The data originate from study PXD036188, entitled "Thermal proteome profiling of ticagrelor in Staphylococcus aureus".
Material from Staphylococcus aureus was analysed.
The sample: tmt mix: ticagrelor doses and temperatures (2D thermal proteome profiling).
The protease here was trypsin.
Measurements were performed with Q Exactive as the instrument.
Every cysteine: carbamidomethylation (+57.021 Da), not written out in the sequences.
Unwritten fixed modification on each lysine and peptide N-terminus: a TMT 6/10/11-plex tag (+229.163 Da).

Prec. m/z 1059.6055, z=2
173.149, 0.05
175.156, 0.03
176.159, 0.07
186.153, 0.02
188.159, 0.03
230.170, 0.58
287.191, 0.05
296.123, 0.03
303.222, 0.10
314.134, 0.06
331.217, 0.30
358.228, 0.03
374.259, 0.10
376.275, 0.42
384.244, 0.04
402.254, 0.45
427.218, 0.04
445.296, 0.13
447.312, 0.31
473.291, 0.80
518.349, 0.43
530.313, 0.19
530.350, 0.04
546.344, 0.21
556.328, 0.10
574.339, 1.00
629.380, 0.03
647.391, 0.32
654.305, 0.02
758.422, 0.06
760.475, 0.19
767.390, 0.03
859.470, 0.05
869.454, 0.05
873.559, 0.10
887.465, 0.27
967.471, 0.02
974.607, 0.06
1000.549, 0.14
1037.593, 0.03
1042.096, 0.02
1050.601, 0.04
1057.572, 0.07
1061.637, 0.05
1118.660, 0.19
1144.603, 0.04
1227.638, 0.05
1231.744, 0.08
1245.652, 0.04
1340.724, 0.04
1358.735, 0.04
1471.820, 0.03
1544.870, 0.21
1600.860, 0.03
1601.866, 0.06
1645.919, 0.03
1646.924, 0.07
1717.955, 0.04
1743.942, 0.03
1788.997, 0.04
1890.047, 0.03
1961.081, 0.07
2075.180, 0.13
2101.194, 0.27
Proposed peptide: TAATPSEIGSTLIEAAK
Probability correct: 0.99
Could also be: none close
Molecular formula: C87[13C]8H162N20[15N]2O31
Calculated monoisotopic mass: 2117.1985 Da
Precursor mass error: -1.0 ppm
From protein: Succinate--CoA ligase [ADP-forming] subunit alpha (sucD, P66866)
Protein's organism: Staphylococcus aureus
Observed mass: 2117.196 Da
Annotated peaks: y1 = 376.275; y2 = 447.312; y3 = 518.349; y4 = 647.391; y5 = 760.475; y6 = 873.559; y7 = 974.607; y8 = 1061.637; y9 = 1118.660; y10 = 1231.744; y13 = 1544.870; y14 = 1645.919; b1 = 331.217; b2 = 402.254; b3 = 473.291; b4 = 574.339; b6 = 758.422; b7 = 887.465; b8 = 1000.549; b9 = 1057.572; b10 = 1144.603; b11 = 1245.652; b12 = 1358.735; b13 = 1471.820; b14 = 1600.860; y4-H2O = 629.380; b2-H2O = 384.244; b4-H2O = 556.328; b7-H2O = 869.454; b11-H2O = 1227.638; b12-H2O = 1340.724; a1 = 303.222; a2 = 374.259; a3 = 445.296; a4 = 546.344; a7 = 859.470; parent-H2O++ = 1050.601; internal PSE-H2O = 296.123; internal PSE = 314.134; internal PSEI = 427.218; cleaved tag = 230.170